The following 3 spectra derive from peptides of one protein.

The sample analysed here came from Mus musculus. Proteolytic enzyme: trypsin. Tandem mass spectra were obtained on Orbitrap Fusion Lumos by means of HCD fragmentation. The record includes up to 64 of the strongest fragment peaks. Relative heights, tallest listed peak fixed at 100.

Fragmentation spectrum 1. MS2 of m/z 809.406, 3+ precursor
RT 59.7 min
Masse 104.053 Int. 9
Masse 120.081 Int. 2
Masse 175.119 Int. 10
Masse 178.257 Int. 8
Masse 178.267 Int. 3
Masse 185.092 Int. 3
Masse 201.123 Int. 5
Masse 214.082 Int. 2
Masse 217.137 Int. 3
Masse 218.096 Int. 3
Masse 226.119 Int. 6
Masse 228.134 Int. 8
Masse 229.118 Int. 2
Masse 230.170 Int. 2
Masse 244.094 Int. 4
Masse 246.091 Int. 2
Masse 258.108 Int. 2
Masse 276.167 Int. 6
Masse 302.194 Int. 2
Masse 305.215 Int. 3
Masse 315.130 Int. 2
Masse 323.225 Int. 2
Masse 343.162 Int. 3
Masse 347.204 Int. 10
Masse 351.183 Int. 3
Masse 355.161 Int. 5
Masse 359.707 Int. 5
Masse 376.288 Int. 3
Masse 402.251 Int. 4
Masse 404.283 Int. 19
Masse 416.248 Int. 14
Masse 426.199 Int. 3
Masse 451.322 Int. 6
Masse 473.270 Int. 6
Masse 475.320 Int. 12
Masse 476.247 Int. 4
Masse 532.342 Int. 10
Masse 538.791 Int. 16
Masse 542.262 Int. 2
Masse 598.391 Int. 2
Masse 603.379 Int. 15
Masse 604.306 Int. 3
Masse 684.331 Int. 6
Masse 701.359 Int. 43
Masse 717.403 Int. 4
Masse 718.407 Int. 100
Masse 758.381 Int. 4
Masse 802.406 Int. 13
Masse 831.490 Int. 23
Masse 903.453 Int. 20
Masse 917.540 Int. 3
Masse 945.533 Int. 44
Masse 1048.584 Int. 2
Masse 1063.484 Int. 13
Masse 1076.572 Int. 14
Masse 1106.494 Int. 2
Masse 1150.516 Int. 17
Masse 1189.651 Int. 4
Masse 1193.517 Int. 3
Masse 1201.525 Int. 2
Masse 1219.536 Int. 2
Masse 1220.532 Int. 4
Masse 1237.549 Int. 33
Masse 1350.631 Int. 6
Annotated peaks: 104.053 = imm. M; 175.119 = y1+; 201.123 = internal-LS; 218.096 = internal-NM-CO; 226.119 = internal-PQ; 228.134 = internal-IN; 229.118 = internal-DI; 244.094 = internal-GAD; 246.091 = internal-NM; 258.108 = internal-QE; 276.167 = y2+; 305.215 = tag ion; 315.130 = internal-AGAD; 343.162 = internal-DIN; 347.204 = y3+; 351.183 = y6++; 355.161 = internal-PQE; 376.288 = a1+; 404.283 = b1+; 426.199 = internal-PQEA; 475.320 = b2+; 476.247 = y4+; 532.342 = b3+; 603.379 = b4+; 604.306 = y5+; 684.331 = y6-NH3+; 701.359 = y6+; 718.407 = b5+; 802.406 = y7+; 831.490 = b6+; 903.453 = y8+; 917.540 = a7+; 945.533 = b7+; 1048.584 = a8+; 1063.484 = y9+; 1076.572 = b8+; 1150.516 = y10+; 1189.651 = b9+; 1219.536 = y11-H2O+; 1220.532 = y11-NH3+; 1237.549 = y11+; 1350.631 = y12+
Call: [+304.2071]-VAGADINMLSSC[+57.0215]TTPQEATR, probability 99%

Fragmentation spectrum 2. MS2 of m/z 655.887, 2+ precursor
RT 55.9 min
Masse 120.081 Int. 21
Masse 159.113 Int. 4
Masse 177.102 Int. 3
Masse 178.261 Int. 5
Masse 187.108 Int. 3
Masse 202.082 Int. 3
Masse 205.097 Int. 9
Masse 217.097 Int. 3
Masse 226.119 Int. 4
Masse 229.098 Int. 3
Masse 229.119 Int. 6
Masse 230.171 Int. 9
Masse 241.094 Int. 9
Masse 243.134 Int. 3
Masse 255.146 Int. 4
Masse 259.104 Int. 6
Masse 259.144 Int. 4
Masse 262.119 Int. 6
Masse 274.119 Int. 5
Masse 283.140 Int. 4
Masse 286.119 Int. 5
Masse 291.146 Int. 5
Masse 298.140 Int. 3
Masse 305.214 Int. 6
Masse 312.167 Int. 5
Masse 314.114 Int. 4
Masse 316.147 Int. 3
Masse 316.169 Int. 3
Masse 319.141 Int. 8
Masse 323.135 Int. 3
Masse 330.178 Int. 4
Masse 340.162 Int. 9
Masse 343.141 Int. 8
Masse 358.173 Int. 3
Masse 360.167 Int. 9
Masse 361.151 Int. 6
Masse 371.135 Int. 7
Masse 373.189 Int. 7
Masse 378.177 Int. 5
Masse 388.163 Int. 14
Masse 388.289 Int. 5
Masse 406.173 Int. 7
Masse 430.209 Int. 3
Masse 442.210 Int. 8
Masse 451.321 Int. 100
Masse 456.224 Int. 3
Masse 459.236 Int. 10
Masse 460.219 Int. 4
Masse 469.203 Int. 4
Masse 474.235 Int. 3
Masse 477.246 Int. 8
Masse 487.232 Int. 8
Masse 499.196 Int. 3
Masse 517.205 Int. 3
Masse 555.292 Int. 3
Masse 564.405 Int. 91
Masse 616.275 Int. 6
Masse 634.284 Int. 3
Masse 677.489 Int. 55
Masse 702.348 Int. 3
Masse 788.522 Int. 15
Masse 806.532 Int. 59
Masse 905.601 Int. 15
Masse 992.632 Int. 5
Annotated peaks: 120.081 = imm. F; 159.113 = internal-SV-CO; 177.102 = a2+; 187.108 = internal-SV; 202.082 = internal-GGS; 205.097 = b2+; 229.119 = internal-VE; 243.134 = internal-EL; 259.104 = internal-GGGS; 262.119 = b3+; 291.146 = a4+; 305.214 = tag ion; 319.141 = b4+; 378.177 = a5+; 388.163 = b5-H2O+; 406.173 = b5+; 451.321 = y1+; 487.232 = b6-H2O+; 564.405 = y2+; 616.275 = b7-H2O+; 634.284 = b7+; 677.489 = y3+; 788.522 = y4-H2O+; 806.532 = y4+; 905.601 = y5+; 992.632 = y6+
Call: FGGGSVELLK[+304.2071], probability 99%

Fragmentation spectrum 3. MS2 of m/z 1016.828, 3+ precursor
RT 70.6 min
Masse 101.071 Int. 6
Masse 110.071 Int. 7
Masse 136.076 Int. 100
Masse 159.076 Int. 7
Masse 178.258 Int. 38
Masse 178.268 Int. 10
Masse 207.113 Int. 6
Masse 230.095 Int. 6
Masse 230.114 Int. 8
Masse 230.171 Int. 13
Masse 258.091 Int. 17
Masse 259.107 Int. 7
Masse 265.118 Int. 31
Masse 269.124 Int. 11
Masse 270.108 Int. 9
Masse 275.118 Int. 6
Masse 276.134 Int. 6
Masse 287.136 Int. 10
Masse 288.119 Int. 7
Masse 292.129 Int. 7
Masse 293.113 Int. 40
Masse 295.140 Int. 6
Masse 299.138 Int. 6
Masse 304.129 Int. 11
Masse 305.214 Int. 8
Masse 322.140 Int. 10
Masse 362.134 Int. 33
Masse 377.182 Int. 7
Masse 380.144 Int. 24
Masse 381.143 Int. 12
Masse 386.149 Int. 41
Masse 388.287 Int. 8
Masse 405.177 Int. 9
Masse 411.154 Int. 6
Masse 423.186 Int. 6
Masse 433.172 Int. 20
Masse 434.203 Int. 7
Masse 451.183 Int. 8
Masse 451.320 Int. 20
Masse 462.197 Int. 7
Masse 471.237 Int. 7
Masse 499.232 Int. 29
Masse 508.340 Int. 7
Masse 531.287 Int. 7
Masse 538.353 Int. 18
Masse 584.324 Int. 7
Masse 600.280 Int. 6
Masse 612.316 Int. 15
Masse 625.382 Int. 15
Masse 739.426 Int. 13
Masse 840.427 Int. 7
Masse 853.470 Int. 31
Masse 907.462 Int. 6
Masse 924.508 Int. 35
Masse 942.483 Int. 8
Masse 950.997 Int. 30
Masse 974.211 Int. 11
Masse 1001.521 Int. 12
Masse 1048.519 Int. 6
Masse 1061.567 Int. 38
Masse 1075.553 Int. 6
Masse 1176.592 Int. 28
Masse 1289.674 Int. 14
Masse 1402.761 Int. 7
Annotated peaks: 101.071 = imm. Q; 110.071 = imm. H; 136.076 = imm. Y; 159.076 = internal-SA; 230.095 = internal-PC[+57.0215]-CO; 230.114 = internal-TQ; 258.091 = internal-PC[+57.0215]; 265.118 = a2+; 269.124 = internal-GTQ-H2O; 270.108 = internal-ESA-H2O; 276.134 = internal-QF; 287.136 = internal-GTQ; 288.119 = internal-ESA; 292.129 = internal-AYG; 293.113 = b2+; 304.129 = internal-SAY-H2O; 305.214 = tag ion; 322.140 = internal-SAY; 362.134 = b3-H2O+; 377.182 = internal-TQF; 380.144 = b3+; 386.149 = internal-PC[+57.0215]Q; 423.186 = a4+; 433.172 = b4-H2O+; 434.203 = internal-GTQF; 451.183 = b4+; 451.320 = y1+; 499.232 = internal-PC[+57.0215]QL; 531.287 = y7++; 538.353 = y2+; 612.316 = internal-PC[+57.0215]QLL; 625.382 = y3+; 739.426 = y4+; 853.470 = y5+; 924.508 = y6+; 942.483 = y14-NH3++; 950.997 = y14++; 1001.521 = y15++; 1061.567 = y7+; 1176.592 = y8+; 1289.674 = y9+; 1402.761 = y10+
Call: YESAYGTQFTPC[+57.0215]QLLLDHANNSSK[+304.2071], probability 99%

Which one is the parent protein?
Trifunctional enzyme subunit alpha, mitochondrial (Hadha, Q8BMS1).

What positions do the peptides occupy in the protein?
VAGADINMLSSCTTPQEATR (99-118), FGGGSVELLK (611-620), YESAYGTQFTPCQLLLDHANNSSK (736-759).

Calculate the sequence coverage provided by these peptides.
The peptides cover 54 of the 763 residues, i.e. 7%.